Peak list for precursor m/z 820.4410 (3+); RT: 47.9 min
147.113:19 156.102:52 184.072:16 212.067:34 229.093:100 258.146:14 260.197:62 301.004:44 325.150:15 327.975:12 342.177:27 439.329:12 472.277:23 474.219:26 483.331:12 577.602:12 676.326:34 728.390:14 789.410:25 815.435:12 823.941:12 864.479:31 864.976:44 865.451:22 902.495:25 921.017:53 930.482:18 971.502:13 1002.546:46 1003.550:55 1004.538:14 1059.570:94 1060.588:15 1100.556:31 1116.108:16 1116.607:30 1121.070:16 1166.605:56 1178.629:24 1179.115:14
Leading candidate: NNINYLGEHLLK(+72.02)LHQQPDIK
Estimated probability: 0.70
Other candidates: anything else (prob. 0.30)
Neutral mass: 2458.301 Da
Fragment annotation: y1 (147.113), b2-NH3 (212.067), b2 (229.093), y2 (260.197), b3-NH3 (325.150), b3 (342.177), y4 (472.277), y6 (728.390), y14^2 (864.479), y14^2 M+1 (864.976), y7 (865.451), y15^2 (921.017), y16^2 (1002.546), y17^2 (1059.570), b18^2 (1100.556), y18^2 (1116.108), y18^2 M+1 (1116.607)

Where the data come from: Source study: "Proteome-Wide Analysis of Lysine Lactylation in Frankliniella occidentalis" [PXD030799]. Organism: Frankliniella sp. BIOUG14947-G11. Digestion of the proteins employed trypsin. The mass spectrometer used was Q Exactive HF, with HCD as the fragmentation method.